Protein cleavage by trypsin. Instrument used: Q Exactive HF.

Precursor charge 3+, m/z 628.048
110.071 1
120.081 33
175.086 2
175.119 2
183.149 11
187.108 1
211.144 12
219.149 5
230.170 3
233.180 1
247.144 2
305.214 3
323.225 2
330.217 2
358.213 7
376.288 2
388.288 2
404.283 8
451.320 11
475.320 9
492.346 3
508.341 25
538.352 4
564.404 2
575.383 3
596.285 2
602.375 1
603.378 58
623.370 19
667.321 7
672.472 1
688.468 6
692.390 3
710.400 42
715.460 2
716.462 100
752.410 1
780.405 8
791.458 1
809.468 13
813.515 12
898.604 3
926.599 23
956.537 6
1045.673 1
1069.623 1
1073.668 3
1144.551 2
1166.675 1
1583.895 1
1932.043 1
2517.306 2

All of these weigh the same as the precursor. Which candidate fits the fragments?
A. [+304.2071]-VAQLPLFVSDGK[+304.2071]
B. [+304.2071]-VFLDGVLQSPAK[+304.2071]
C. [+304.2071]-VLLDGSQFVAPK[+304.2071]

Candidate A. In terms of matched b and y ions, the counts are 15 for A, 2 for B and 2 for C.

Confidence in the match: 0.99
Identified fragments: 120.08 immonium F; 183.15 internal-LP-28; 187.11 internal-VS; 211.14 internal-LP; 219.15 internal-FV-28; 247.14 internal-FV; 305.21 whole tag; 358.21 internal-PLF; 376.29 a1; 404.28 b1; 451.32 y1; 475.32 b2; 508.34 y2; 575.38 a3; 603.38 b3; 623.37 y3; 688.47 a4; 692.39 y4-18; 710.40 y4; 716.46 b4; 791.46 y5-18; 809.47 y5; 813.52 b5; 898.60 a6; 926.60 b6; 956.54 y6; 1045.67 a7; 1069.62 y7; 1073.67 b7; 1166.68 y8